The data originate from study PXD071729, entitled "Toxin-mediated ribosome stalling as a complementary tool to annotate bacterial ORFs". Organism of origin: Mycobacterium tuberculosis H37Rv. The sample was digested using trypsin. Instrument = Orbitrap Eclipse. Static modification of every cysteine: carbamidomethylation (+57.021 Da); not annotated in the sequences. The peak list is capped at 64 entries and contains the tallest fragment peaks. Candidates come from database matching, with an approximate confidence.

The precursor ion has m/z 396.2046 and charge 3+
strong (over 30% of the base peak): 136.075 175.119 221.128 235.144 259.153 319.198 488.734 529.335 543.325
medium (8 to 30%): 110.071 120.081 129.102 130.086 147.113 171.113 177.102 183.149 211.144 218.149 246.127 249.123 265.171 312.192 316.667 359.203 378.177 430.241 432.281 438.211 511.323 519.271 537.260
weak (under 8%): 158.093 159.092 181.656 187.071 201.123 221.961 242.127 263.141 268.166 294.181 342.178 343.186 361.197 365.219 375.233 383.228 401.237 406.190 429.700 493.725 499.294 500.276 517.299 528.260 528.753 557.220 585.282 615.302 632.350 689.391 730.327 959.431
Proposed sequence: IPTQDDWRR 0.99
PTMs: none
Precursor error: +2.4 ppm
Intensity explained: 30%
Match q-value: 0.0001
Organism: Mycobacterium tuberculosis
Precursor neutral mass: 1185.592 Da
Order taken from the database: Q4-D5, W7-R8
Interpreted peaks:
158.093 y1-NH3
159.092 W immonium
175.119 y1
183.149 a2
211.144 b2
259.153 y3++
294.181 b3-H2O
312.192 b3
316.667 y4++
429.700 y6-NH3++
438.211 y6++
488.734 y7++
500.276 y3-NH3
517.299 y3
528.260 y8-H2O++
537.260 y8++
557.220 int(PTQDD)
615.302 y4-NH3
730.327 y5-NH3
959.431 y7-NH3